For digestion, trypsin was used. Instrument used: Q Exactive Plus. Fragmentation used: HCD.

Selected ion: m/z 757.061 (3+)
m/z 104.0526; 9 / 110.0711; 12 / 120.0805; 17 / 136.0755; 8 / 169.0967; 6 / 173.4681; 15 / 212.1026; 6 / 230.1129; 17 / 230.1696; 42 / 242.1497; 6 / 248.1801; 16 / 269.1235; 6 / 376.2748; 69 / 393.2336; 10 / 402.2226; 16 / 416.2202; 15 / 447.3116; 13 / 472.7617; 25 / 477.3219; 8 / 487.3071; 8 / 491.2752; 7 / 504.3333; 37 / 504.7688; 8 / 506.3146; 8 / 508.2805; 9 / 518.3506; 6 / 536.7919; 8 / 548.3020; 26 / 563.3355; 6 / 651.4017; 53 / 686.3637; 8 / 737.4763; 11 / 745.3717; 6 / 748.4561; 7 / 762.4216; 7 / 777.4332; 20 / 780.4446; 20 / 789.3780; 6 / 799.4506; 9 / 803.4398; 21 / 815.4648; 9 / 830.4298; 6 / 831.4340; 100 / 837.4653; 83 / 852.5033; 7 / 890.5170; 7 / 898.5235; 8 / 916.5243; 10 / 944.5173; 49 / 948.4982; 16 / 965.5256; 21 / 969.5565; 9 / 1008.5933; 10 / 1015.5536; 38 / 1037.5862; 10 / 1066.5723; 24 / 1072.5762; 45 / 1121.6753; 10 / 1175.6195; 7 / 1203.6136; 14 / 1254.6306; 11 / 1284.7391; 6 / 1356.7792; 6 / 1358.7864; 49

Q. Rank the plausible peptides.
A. [TMT6plex]-FNGPWLAGMTQGEFQK[TMT6plex]
Est. probability: 99%
Runners-up: none

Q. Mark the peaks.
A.
376.2748	y1
504.3333	y2
651.4017	y3
780.4446	y4
837.4653	y5
965.5256	y6
1066.5723	y7
1254.6306	y9
548.3020	b3
831.4340	b5
944.5173	b6
1015.5536	b7
1072.5762	b8
1203.6136	b9
487.3071	y2-NH3
948.4982	y6-NH3
803.4398	a5
916.5243	a6
1175.6195	a9
212.1026	int(TQ-H2O)
230.1129	int(TQ)
242.1497	int(LAG)
269.1235	int(NGP)
104.0526	immonium M
120.0805	immonium F
230.1696	tag ion
Likely co-fragmented peptide: [TMT6plex]-YLGVDLFTK[TMT6plex] [z=2] - y2 477.3219, b2 506.3146, b3 563.3355, y4 737.4763, b5 777.4332, y5 852.5033, b6 890.5170, y7 1008.5933, b7 1037.5862, y8 1121.6753